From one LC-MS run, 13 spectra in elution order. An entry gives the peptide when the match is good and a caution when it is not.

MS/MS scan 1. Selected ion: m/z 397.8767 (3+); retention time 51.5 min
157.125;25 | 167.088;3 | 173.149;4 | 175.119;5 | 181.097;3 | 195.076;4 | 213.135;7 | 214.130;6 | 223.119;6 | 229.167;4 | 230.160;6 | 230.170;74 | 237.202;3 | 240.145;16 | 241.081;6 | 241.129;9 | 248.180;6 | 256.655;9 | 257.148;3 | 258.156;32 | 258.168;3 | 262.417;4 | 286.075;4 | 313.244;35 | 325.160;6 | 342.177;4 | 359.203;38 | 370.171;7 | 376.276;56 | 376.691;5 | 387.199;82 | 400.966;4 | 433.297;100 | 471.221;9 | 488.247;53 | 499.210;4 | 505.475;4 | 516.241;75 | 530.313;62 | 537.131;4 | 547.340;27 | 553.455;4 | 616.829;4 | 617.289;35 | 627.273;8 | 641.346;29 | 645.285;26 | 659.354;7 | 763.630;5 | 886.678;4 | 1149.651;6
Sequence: RTEEENGK(+229.16) (prob. 0.99)
Elemental formula: C45[13C]4H83N14[15N]O19; Precursor mass error: -1.0 ppm
Peak labels:
433.297,y(2)+
387.199,b(3)+
516.241,b(4)+
230.170,tag ion
530.313,y(3)-NH3+
376.276,y(1)+
488.247,a(4)+
359.203,a(3)+
617.289,a(5)+
258.156,b(2)+
547.340,y(3)+
645.285,b(5)+
240.145,b(2)-H2O+
241.129,b(2)-NH3+
627.273,b(5)-H2O+
659.354,y(4)-NH3+
370.171,b(3)-NH3+
230.160,a(2)+
499.210,b(4)-NH3+

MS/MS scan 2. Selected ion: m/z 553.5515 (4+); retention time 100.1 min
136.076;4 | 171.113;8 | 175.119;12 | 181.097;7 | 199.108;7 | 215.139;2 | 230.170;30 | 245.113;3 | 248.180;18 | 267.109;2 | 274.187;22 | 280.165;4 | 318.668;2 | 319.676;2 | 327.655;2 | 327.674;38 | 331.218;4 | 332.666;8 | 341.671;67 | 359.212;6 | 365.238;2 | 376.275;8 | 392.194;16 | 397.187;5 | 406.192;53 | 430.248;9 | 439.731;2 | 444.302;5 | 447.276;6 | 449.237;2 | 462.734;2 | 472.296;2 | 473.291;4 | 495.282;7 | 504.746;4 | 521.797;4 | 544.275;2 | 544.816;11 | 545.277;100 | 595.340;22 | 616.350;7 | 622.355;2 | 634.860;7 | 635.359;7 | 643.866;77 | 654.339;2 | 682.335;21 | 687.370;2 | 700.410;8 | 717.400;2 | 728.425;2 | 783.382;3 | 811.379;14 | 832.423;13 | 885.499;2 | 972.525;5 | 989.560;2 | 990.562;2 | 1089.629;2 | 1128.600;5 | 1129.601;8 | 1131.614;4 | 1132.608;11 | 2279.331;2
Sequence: (+229.16)-EADHEIPTVSGSRK(+229.16)PE picked at isotope +1 (prob. 0.99)
Elemental formula: C89[13C]8H158N24[15N]2O32
Peak labels:
545.277,b(3)+
643.866,y(10)++
341.671,b(4)++
406.192,b(5)++
230.170,tag ion
595.340,y(9)++
682.335,b(4)+
811.379,b(5)+
544.816,y(8)++
430.248,b(2)+
700.410,y(11)++
332.666,b(4)-H2O++
171.113,int(PT-CO)
181.097,int(PT-H2O)
495.282,y(7)++
635.359,y(10)-NH3++
199.108,int(PT)
634.860,y(10)-H2O++
359.212,b(1)+
972.525,y(7)-NH3+
397.187,b(5)-H2O++
331.218,a(1)+
245.113,y(2)+
783.382,a(5)+
462.734,b(6)++
654.339,a(4)+
267.109,int(HE)
990.562,y(7)+ M+1
989.560,y(7)+
885.499,y(6)-NH3+

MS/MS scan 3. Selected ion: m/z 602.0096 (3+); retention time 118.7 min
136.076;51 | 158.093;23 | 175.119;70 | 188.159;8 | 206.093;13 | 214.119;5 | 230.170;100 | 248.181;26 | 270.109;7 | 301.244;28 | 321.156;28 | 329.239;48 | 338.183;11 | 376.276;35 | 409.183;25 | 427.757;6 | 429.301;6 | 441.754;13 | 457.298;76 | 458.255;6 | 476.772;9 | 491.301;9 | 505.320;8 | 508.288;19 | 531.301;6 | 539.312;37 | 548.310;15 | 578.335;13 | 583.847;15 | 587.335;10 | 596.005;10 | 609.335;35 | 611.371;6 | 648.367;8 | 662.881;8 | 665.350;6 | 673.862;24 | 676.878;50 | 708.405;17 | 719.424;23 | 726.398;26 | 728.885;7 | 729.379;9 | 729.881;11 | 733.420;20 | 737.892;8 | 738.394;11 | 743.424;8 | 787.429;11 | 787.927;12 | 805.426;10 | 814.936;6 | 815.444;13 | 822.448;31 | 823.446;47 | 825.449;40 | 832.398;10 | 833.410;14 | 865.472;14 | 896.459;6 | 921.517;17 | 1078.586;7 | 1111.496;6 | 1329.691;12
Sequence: (+229.16)-VQPGDRVNVTGIYR picked at isotope +1 (prob. 0.99)
Elemental formula: C76[13C]4H132N23[15N]O23
Peak labels:
230.170,tag ion
457.298,b(2)+
175.119,y(1)+
136.076,immonium Y
676.878,b(11)++
329.239,b(1)+
823.446,y(7)+ M+1
539.312,y(9)++
609.335,y(5)+
822.448,y(7)+
321.156,y(2)-NH3+
301.244,a(1)+
726.398,b(5)+
673.862,y(12)++
158.093,y(1)-NH3+
733.420,b(12)++
508.288,y(4)+
921.517,y(8)+
708.405,y(6)+
548.310,b(8)++
865.472,b(6)-NH3+
441.754,b(6)++
1329.691,y(12)-NH3+
338.183,y(2)+
729.881,y(13)-NH3++ M+1
738.394,y(13)++ M+1
596.005,prec-NH3+++
805.426,y(7)-NH3+
729.379,y(13)-NH3++
737.892,y(13)++
648.367,b(10)++
728.885,y(13)-H2O++
1078.586,b(8)-NH3+
270.109,int(PGD)
429.301,a(2)+
665.350,y(12)-NH3++
611.371,b(4)+
214.119,int(VN)

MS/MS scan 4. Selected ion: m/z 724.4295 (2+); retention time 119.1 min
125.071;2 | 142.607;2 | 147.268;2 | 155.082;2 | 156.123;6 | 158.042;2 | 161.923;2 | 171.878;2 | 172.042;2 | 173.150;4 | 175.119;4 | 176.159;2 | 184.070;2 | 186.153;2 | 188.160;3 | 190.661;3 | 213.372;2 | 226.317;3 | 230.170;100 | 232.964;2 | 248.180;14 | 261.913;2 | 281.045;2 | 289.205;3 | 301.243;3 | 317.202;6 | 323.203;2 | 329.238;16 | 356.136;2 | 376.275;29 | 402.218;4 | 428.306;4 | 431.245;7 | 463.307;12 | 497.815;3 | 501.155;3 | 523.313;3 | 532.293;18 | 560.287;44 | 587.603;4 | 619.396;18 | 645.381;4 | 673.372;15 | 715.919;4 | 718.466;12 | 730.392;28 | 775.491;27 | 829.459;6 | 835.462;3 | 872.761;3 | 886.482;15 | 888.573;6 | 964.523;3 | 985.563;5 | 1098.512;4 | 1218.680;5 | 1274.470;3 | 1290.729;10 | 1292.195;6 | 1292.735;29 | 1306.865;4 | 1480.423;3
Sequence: (+229.16)-SNEIGVGVSK(+229.16) (prob. 0.99)
Elemental formula: C57[13C]8H112N14[15N]2O20; Precursor mass error: -0.2 ppm; Cleavage: one end was not made by the enzyme
Peak labels:
230.170,tag ion
560.287,b(3)+
376.275,y(1)+
730.392,b(5)+
775.491,y(6)+
619.396,y(4)+
532.293,a(3)+
886.482,b(7)+
673.372,b(4)+
463.307,y(2)+
718.466,y(5)+
431.245,b(2)+
829.459,b(6)+
317.202,b(1)+
888.573,y(7)+
645.381,a(4)+
715.919,prec-NH3++
289.205,a(1)+

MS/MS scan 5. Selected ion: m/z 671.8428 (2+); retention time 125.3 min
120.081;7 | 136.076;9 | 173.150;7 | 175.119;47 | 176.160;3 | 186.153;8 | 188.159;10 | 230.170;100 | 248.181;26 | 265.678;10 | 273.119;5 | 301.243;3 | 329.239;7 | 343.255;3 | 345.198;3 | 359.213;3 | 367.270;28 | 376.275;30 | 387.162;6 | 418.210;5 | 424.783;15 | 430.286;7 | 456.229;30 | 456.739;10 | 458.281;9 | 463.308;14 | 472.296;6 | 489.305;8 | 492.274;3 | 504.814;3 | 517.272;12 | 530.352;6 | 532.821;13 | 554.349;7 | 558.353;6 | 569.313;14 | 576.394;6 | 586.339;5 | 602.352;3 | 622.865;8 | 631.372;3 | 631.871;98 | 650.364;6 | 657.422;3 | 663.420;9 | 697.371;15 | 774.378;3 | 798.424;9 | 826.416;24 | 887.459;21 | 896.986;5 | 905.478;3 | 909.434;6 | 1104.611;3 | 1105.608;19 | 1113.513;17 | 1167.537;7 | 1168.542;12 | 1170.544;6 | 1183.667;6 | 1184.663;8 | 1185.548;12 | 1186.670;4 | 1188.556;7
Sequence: (+229.16)-ED(-18.01)LQELNDR (prob. 0.85)
Elemental formula: C53[13C]4H92N15[15N]O21; Precursor mass error: -1.3 ppm
Peak labels:
230.170,tag ion
175.119,y(1)+
456.229,b(2)+
826.416,b(5)+
887.459,y(7)+
697.371,b(4)+
569.313,b(3)+
517.272,y(4)+
798.424,a(5)+
387.162,y(3)-NH3+
273.119,y(2)-NH3+
774.378,y(6)+
359.213,b(1)+

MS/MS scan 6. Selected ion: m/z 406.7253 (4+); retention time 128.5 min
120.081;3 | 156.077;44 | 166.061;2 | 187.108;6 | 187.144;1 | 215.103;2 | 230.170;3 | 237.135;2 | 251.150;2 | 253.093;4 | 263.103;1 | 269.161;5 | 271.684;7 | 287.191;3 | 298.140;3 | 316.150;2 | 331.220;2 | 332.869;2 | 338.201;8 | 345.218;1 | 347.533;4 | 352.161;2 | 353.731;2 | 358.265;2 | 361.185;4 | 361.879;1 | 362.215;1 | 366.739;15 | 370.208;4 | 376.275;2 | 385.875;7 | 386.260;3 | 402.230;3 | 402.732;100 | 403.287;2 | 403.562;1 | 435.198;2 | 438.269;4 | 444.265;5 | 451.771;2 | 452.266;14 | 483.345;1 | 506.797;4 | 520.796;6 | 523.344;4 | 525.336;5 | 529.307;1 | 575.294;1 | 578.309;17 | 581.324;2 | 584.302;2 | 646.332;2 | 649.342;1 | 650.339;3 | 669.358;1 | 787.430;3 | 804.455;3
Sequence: (+229.16)-GVRFDVHDVTLH (prob. 0.99)
Elemental formula: C70[13C]4H115N20[15N]O20; Precursor mass error: -0.7 ppm; Cleavage: one end was not made by the enzyme
Peak labels:
402.732,b(5)++
156.077,y(1)+
578.309,b(8)++
452.266,b(6)++
385.875,b(8)+++
271.684,b(3)++
187.108,int(DV-CO)
520.796,b(7)++
269.161,y(2)+
525.336,b(3)-NH3+
361.185,y(6)++
347.533,b(7)+++
370.208,y(3)+
253.093,int(HD)
787.430,b(5)-NH3+
386.260,b(2)+
287.191,b(1)+
120.081,immonium F
298.140,int(DVT-H2O)
804.455,b(5)+
230.170,tag ion
316.150,int(DVT)
352.161,int(DVH)
215.103,int(DV)
237.135,int(VH)
584.302,y(5)+
251.150,y(2)-H2O+
358.265,a(2)+
263.103,int(FD)
345.218,b(4)++

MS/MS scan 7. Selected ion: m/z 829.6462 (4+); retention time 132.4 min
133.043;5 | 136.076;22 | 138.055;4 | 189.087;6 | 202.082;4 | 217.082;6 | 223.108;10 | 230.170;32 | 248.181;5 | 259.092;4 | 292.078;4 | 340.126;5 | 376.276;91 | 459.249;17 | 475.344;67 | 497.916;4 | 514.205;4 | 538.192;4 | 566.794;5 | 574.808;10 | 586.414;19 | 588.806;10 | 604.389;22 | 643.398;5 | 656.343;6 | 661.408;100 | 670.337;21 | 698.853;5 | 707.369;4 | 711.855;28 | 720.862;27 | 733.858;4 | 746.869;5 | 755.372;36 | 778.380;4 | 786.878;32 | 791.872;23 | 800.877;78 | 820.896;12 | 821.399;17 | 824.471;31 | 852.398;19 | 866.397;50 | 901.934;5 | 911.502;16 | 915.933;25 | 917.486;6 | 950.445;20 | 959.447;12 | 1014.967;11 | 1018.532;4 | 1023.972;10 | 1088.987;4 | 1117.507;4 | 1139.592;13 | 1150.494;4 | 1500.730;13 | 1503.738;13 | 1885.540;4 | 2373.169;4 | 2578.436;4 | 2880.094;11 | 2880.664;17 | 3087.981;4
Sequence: (+229.16)-SVTREDTGTYTC(+57.02)MVSEEGGNSYGEVK(+229.16) picked at isotope +1 (prob. 0.99)
Elemental formula: C132[13C]8H222N34[15N]2O52S2
Peak labels:
661.408,y(4)+
376.276,y(1)+
800.877,b(12)++
475.344,y(2)+
866.397,b(13)++
230.170,tag ion
824.471,y(5)+
711.855,b(11)-H2O++
720.862,b(11)++
915.933,b(14)++
791.872,b(12)-H2O++
136.076,immonium Y
604.389,y(3)+
670.337,b(10)++
950.445,b(15)-H2O++
459.249,b(6)++
911.502,y(6)+
1139.592,y(9)+
959.447,b(15)++
1014.967,b(16)-H2O++
1023.972,b(16)++
588.806,b(9)++
917.486,b(6)+
217.082,int(DT)
189.087,int(DT-CO)
643.398,y(4)-H2O+
133.043,immonium C(cam)
1018.532,b(7)+
733.858,y(12)-H2O++
259.092,int(EE)
292.078,int(C(+57.02)M)
202.082,int(NS)

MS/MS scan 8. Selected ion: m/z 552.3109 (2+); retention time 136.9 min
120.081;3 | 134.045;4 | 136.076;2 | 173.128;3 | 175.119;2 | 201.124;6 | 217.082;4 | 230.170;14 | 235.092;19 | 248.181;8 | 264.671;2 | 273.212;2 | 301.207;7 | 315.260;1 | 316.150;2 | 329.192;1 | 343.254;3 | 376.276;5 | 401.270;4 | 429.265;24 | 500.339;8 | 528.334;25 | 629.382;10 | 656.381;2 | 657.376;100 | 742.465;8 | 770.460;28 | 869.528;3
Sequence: (+229.16)-AQVEIVTD (prob. 0.99)
Elemental formula: C45[13C]4H83N10[15N]O17; Precursor mass error: -0.0 ppm; Cleavage: one end was not made by the enzyme
Peak labels:
657.376,b(4)+
770.460,b(5)+
528.334,b(3)+
429.265,b(2)+
235.092,y(2)+
230.170,tag ion
629.382,a(4)+
500.339,a(3)+
742.465,a(5)+
301.207,b(1)+
201.124,int(VT)
217.082,y(2)-H2O+
401.270,a(2)+
134.045,y(1)+
869.528,b(6)+
173.128,int(VT-CO)
273.212,a(1)+
316.150,y(3)-H2O+

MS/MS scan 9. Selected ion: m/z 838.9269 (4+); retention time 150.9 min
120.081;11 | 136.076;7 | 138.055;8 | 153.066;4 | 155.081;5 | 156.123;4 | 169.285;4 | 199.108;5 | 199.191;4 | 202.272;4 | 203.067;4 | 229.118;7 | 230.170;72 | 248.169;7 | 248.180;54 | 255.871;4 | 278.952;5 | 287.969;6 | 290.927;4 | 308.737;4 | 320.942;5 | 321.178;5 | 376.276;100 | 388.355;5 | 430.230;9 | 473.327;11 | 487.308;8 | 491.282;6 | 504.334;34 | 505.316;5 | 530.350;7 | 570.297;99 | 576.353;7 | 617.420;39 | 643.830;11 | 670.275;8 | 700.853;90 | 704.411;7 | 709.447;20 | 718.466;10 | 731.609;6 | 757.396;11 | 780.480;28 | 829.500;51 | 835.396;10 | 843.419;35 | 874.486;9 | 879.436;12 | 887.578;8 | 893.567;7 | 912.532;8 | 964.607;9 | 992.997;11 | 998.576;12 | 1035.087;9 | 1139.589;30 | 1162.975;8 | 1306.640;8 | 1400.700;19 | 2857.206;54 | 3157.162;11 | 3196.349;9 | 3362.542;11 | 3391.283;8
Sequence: (+229.16)-RLLEDGED(-18.01)FNLGDALDSSNSM(+15.99)QTIQK(+229.16) (prob. 0.10); (+229.16)-RLLED(-18.01)GEDFNLGDALDSSNSM(+15.99)QTIQK(+229.16) (prob. 0.10); (+229.16)-RLLEDGE(-18.01)DFNLGDALDSSNSM(+15.99)QTIQK(+229.16) (prob. 0.10); (+229.16)-RLLE(-18.01)DGEDFNLGDALDSSNSM(+15.99)QTIQK(+229.16) (prob. 0.10)
Too few site-determining ions to place the modification firmly.
Peak labels for the first candidate:
376.276,y(1)+
570.297,b(8)++
700.853,b(10)++
230.170,tag ion
829.500,y(5)-NH3+
617.420,y(3)+
843.419,b(13)++
504.334,y(2)+
1139.589,b(8)+
1400.700,b(10)+
757.396,b(11)++
643.830,b(9)++
992.997,b(16)++
120.081,immonium F
718.466,y(4)+
487.308,y(2)-NH3+
229.118,int(LD)
203.067,int(DS)

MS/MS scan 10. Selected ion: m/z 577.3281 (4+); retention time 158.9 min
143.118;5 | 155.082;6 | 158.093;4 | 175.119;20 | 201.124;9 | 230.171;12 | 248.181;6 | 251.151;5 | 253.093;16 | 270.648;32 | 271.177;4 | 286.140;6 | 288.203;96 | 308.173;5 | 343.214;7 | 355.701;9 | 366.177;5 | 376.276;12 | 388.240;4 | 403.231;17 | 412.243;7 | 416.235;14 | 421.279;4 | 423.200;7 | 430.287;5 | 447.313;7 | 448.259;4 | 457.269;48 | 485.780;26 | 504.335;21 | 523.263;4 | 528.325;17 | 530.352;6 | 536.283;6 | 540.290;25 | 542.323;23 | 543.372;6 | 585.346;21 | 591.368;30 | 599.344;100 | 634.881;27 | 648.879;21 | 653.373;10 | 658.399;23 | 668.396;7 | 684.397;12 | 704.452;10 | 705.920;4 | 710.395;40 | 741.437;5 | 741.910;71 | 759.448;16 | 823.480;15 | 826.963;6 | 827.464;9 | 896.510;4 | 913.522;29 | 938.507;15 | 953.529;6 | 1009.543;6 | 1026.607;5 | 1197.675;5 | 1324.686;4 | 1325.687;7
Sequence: (+229.16)-GEIRIDGLNVADIGLHDLR picked at isotope +1 (prob. 0.99)
Elemental formula: C97[13C]4H170N29[15N]O31
Peak labels:
599.344,b(9)++
288.203,y(2)+
741.910,b(12)++
457.269,b(6)++
710.395,y(6)+
270.648,y(4)++
485.780,b(7)++
540.290,y(4)+
542.323,b(8)++
648.879,b(10)++
175.119,y(1)+
403.231,y(3)+
253.093,int(HD)
823.480,y(7)+
938.507,y(8)+
416.235,b(2)+
684.397,b(11)++
230.171,tag ion
653.373,y(5)+
827.464,b(14)++ M+1
355.701,y(6)++
412.243,y(7)++
423.200,int(GLHD)
343.214,b(4)++
668.396,b(4)-NH3+
286.140,int(IDG)
953.529,b(7)-NH3+
1009.543,y(9)+
826.963,b(14)++
1197.675,b(9)+
366.177,int(LHD)
251.151,int(LH)
308.173,int(GLH)
271.177,y(2)-NH3+
158.093,y(1)-NH3+
388.240,a(2)+
896.510,b(6)-NH3+
523.263,y(4)-NH3+

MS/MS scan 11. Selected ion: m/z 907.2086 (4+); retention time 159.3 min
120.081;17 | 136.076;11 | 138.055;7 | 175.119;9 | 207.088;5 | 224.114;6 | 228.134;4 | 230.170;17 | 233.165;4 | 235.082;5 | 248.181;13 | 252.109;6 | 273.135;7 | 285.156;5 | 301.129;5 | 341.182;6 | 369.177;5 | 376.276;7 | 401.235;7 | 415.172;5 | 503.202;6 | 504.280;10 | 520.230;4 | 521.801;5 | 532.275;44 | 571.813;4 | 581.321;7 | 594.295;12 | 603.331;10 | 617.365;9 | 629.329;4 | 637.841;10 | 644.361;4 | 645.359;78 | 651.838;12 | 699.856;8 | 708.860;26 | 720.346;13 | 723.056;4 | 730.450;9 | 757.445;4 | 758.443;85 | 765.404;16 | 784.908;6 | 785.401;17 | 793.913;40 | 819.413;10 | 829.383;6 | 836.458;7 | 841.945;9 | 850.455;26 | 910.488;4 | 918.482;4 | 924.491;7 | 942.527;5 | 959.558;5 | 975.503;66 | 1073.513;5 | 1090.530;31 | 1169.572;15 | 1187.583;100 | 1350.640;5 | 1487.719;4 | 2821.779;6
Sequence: (+229.16)-NGMIIPSM(+15.99)YNNLGLFINHYPN(+0.98)GVVTVNC(+57.02)AR picked at isotope +1 (prob. 0.90)
Elemental formula: C157[13C]4H251N42[15N]O46S3
Peak labels:
1187.583,y(11)+
758.443,b(5)+
645.359,b(4)+
975.503,y(9)+
532.275,b(3)+
1090.530,y(10)+
230.170,tag ion
120.081,immonium F
1169.572,y(11)-H2O+
720.346,y(6)+
594.295,y(11)++
136.076,immonium Y
819.413,y(7)+
504.280,a(3)+
617.365,a(4)+
175.119,y(1)+
730.450,a(5)+
401.235,b(2)+
273.135,int(HY-CO)
503.202,y(4)-NH3+
224.114,int(NH-CO)
252.109,int(NH)
301.129,int(HY)
942.527,b(7)+
369.177,int(PN(+0.98)GV)
1350.640,y(12)+
1073.513,y(10)-NH3+
415.172,int(NHY)
285.156,int(NLG)
228.134,int(NL)
1487.719,y(13)+
520.230,y(4)+
918.482,y(8)+

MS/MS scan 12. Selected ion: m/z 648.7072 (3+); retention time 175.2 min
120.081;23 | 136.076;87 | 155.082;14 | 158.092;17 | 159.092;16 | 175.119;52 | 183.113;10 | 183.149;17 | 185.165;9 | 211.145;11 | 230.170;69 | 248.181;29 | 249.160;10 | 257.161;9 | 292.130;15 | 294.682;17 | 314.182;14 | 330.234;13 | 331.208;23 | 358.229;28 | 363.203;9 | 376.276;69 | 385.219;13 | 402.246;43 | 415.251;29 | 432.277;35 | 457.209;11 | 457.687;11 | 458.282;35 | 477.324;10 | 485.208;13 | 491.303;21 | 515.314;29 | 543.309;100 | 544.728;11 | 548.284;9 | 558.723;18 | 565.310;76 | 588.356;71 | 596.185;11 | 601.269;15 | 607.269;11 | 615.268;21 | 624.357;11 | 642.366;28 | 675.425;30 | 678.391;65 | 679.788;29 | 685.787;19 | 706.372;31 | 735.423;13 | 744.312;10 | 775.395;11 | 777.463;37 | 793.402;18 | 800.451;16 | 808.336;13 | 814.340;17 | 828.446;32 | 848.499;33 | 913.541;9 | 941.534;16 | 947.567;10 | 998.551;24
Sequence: (+229.16)-VEPSWLGPLFPDK(+229.16) picked at isotope +1 (prob. 0.99)
Elemental formula: C88[13C]8H145N17[15N]2O23
Peak labels:
588.356,y(3)+
376.276,y(1)+
230.170,tag ion
458.282,b(2)+
828.446,b(5)+
642.366,b(4)+
998.551,b(7)+
120.081,immonium F
491.303,y(2)+
294.682,y(3)++
800.451,a(5)+
941.534,b(6)+
159.092,immonium W
735.423,y(4)+
624.357,b(4)-H2O+
913.541,a(6)+

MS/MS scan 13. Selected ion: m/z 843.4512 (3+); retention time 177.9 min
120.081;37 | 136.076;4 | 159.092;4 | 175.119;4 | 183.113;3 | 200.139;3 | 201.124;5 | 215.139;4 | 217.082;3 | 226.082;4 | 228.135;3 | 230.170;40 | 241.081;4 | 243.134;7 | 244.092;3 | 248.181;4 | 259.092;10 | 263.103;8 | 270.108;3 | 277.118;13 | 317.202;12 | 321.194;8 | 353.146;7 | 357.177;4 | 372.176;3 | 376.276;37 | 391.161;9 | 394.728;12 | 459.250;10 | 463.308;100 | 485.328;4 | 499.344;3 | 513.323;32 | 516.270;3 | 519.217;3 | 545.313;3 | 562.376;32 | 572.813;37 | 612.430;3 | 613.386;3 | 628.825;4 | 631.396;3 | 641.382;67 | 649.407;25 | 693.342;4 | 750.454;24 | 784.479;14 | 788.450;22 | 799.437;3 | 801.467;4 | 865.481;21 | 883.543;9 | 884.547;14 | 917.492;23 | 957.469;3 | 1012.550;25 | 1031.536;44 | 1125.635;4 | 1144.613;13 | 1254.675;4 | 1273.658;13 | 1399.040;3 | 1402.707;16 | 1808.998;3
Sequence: (+229.16)-SPVQFENLEEIFDTSVSK(+229.16) picked at isotope +1 (prob. 0.99)
Elemental formula: C108[13C]8H181N23[15N]2O37
Peak labels:
463.308,y(2)+
641.382,b(4)+
1031.536,b(7)+
230.170,tag ion
376.276,y(1)+
120.081,immonium F
562.376,y(3)+
513.323,b(3)+
1012.550,y(7)+
649.407,y(4)+
750.454,y(5)+
917.492,b(6)+
788.450,b(5)+
865.481,y(6)+
1402.707,b(10)+
1273.658,b(9)+
277.118,int(FE)
1144.613,b(8)+
317.202,b(1)+
259.092,int(EE)
391.161,int(FEN)
263.103,int(FD)
243.134,int(LE)
215.139,int(LE-CO)
485.328,a(3)+
357.177,int(ENL)
1125.635,y(8)+
1254.675,y(9)+
241.081,int(EE-H2O)
226.082,int(EN-H2O)
228.135,int(VQ)
613.386,a(4)+
200.139,int(VQ-CO)
631.396,y(4)-H2O+
372.176,int(LEE)
244.092,int(EN)
519.217,int(QFEN)
217.082,int(DT)

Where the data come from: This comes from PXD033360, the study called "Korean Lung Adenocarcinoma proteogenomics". The sample analysed here came from Homo sapiens. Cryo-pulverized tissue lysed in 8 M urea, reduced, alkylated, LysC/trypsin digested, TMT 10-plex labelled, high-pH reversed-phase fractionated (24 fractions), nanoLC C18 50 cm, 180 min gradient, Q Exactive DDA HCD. Recorded for this sample: material: lung tissue; clinical group: never-smoker lung adenocarcinoma without EGFR or ALK alteration; extract: tryptic peptides, high-pH reversed-phase fraction, global proteome; fraction: 17. Peptides were produced with trypsin as the protease. The mass spectrometer used was Q Exactive, with HCD as the fragmentation method.